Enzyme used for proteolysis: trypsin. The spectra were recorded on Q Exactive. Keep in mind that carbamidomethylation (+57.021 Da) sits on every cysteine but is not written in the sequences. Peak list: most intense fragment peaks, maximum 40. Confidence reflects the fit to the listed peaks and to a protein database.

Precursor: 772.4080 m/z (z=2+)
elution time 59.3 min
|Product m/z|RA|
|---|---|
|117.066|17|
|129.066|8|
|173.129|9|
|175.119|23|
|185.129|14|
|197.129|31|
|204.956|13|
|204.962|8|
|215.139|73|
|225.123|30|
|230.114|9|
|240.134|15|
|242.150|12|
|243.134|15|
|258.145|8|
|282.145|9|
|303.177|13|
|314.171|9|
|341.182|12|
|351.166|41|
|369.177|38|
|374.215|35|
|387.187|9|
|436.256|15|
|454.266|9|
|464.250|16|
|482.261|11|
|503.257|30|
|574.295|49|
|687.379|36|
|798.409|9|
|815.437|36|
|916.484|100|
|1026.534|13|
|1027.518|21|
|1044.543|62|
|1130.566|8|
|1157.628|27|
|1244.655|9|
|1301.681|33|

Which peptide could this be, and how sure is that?
EIGSLQTQLAEAQR (99%)

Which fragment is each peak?
175.119 → y1
303.177 → y2
374.215 → y3
503.257 → y4
574.295 → y5
687.379 → y6
815.437 → y7
916.484 → y8
1044.543 → y9
1157.628 → y10
1244.655 → y11
1301.681 → y12
243.134 → b2
387.187 → b4
798.409 → y7-NH3
1026.534 → y9-H2O
1027.518 → y9-NH3
225.123 → b2-H2O
282.145 → b3-H2O
369.177 → b4-H2O
482.261 → b5-H2O
215.139 → a2
185.129 → LA internal
230.114 → QT internal
240.134 → IGS-H2O internal
242.150 → LQ internal
258.145 → IGS internal
314.171 → LAE internal

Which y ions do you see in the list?
y1, y2, y3, y4, y5, y6, y7, y8, y9, y10, y11 and y12.

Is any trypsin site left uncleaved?
Missed cleavages: none.

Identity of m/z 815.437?
The ion y7 gives the peak at m/z 815.437; it corresponds to the last 7 residues (QLAEAQR), charge 1+.